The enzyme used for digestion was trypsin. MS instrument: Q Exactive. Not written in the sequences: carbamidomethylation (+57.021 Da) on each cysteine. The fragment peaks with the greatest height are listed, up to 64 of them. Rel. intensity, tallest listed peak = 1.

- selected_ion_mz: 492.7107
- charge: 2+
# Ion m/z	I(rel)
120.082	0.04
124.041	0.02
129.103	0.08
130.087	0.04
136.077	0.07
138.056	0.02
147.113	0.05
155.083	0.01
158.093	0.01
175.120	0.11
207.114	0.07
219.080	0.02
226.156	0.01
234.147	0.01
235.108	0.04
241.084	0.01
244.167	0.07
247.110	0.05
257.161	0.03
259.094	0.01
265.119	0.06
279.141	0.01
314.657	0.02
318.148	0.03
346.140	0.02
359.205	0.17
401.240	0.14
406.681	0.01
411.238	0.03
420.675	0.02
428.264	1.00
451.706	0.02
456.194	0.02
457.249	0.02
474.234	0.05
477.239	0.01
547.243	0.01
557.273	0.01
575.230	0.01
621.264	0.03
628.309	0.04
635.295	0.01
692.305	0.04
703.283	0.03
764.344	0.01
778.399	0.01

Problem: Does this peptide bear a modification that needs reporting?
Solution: Yes. To be listed: oxidation on M4.

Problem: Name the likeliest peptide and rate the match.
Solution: EYAM[+15.9949]DPSR - 99%

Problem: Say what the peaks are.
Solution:
175.120 → y1
359.205 → y3
474.234 → y4
621.264 → y5
692.305 → y6
158.093 → y1-NH3
557.273 → y5-CH4SO
628.309 → y6-CH4SO
346.140 → b3-H2O
265.119 → a2
136.077 → Y immonium

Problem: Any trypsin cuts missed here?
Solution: None.